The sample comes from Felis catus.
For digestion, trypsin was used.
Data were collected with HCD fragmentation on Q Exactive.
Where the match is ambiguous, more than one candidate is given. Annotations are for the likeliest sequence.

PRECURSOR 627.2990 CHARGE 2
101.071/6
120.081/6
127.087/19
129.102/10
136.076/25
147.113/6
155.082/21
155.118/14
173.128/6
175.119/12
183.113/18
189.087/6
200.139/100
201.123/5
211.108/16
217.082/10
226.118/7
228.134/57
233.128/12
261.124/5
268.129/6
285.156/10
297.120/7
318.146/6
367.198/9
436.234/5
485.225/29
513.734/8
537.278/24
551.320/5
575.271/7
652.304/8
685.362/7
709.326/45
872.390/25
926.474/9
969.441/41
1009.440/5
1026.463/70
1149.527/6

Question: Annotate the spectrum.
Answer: 120.081 (F immonium), 127.087 (internal GP-CO), 136.076 (Y immonium), 155.082 (internal GP), 175.119 (y1), 189.087 (internal DT-CO), 200.139 (a2), 211.108 (b2-NH3), 217.082 (internal DT), 228.134 (b2), 233.128 (internal PY-CO), 261.124 (internal PY), 268.129 (b3-NH3), 285.156 (b3), 318.146 (y5-NH3 2+), 436.234 (y3), 485.225 (y8 2+), 513.734 (y9 2+), 537.278 (y4), 652.304 (y5), 709.326 (y6), 872.390 (y7), 969.441 (y8), 1009.440 (y9-NH3), 1026.463 (y9)

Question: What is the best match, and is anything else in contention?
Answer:
- NLGPYGDTFNR (very strong, 99%)

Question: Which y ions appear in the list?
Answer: y1, y3, y4, y5, y6, y7, y8 and y9.

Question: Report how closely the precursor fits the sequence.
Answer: Error in ppm: -0.2 (calculated m/z 627.2991).

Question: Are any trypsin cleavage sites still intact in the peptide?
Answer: Zero.

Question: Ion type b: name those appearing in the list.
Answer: b2 and b3.